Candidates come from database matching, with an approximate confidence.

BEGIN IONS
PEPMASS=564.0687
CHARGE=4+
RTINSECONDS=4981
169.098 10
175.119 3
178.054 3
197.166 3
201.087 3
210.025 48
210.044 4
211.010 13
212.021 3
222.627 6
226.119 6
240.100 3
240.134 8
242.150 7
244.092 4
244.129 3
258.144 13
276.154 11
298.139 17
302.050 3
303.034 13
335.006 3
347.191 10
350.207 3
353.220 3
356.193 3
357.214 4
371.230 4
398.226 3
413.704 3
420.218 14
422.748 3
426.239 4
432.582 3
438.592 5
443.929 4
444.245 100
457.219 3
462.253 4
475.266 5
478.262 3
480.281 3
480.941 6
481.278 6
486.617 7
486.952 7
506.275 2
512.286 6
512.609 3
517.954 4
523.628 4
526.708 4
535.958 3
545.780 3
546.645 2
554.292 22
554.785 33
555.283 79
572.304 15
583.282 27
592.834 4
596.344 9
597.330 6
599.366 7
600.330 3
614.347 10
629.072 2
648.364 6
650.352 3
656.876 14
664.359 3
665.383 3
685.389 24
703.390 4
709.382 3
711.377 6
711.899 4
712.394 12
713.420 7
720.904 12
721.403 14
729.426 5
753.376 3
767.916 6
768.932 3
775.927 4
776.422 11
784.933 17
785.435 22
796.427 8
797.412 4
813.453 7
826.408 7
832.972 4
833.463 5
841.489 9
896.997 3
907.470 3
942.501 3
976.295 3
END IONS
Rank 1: QITTLRVTRDDLQVLEAGPK (90%)
Modifications: none; Formula: C97H169N29O32; Mass error: -1.4 ppm; Explained intensity: 20%; Bond coverage: 7 of 19; Neutral mass: 2252.246 Da
Peak identities: 242.150: b2 | 357.214: b6(2+) | 426.239: b4-H2O | 444.245: b4 | 592.834: b10(2+) | 596.344: y6-H2O | 597.330: y6-NH3 | 614.347: y6 | 650.352: b11(2+) | 712.394: y13-H2O(2+) | 713.420: b6 | 841.489: y8 | 896.997: y16-NH3(2+)

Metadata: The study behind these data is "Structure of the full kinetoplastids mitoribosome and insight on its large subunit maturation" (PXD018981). The study's record names Leishmania tarentolae and Trypanosoma cruzi cruzi. The proteins underwent trypsin digestion. Run on Q Exactive.